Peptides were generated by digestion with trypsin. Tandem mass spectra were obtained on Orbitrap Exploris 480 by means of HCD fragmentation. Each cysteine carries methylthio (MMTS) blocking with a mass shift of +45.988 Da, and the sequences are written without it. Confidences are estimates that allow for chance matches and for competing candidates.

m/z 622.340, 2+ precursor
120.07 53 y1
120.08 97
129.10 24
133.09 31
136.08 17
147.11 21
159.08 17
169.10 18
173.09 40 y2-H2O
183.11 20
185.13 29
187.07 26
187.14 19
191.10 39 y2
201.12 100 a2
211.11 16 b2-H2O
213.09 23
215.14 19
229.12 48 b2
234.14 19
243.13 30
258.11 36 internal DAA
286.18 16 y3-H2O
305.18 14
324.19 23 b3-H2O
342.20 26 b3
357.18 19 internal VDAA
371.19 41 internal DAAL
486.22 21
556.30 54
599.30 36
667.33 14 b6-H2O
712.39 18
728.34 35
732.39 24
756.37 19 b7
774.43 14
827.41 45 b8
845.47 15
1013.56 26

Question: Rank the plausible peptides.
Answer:
1. EVLEVDAALIAT | secure, 99%